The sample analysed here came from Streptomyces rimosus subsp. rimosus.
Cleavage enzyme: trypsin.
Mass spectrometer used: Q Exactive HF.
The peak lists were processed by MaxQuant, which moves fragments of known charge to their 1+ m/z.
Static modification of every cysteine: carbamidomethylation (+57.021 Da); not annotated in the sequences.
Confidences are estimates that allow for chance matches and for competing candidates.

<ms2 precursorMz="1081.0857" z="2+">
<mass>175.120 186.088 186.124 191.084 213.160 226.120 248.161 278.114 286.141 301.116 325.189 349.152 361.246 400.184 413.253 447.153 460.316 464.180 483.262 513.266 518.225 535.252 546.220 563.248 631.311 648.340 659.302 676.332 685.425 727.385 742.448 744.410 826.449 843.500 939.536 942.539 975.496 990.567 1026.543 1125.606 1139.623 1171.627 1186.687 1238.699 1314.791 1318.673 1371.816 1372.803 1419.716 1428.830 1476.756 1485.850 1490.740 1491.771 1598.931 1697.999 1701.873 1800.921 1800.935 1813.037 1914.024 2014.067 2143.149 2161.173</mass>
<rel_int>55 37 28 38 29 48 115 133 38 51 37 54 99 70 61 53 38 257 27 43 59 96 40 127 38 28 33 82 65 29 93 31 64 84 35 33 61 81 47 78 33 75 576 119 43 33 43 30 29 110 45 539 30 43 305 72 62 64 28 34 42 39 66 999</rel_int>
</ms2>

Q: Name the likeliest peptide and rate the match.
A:
* YNADVLGGGKPVFTGPQVITK | 99%

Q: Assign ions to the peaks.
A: prec at 2161.17, y11 at 1186.69, y15 at 1485.85, y16 at 1598.93, b4 at 464.18, b2 at 278.11, b5 at 563.25, y2 at 248.16, y14 at 1428.83, y3 at 361.25, a5 at 535.25, y7 at 742.45, y8 at 843.50, b6 at 676.33, y9 at 990.57, b12 at 1171.63, y17 at 1698.00, int. NADV at 400.18, y6 at 685.43, b17 at 1701.87, b10 at 975.50, b3 at 349.15, b4-NH3 at 447.15, int. NAD at 301.12, int. PQ at 226.12, b15 at 1476.76, y12 at 1314.79, y13 at 1371.82, b19 at 1914.02, b5-NH3 at 546.22, int. ADV at 286.14, y4 at 460.32, int. NA at 186.09, int. PQV at 325.19, y18 at 1813.04, b6-NH3 at 659.30, y19^2+ at 942.54, b13 at 1318.67, int. VL at 213.16, a6 at 648.34, int. GK at 186.12, b18 at 1800.94

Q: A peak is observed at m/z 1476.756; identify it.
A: The peak at m/z 1476.756 belongs to b15, i.e. the first 15 residues (YNADVLGGGKPVFTG), charge 1+.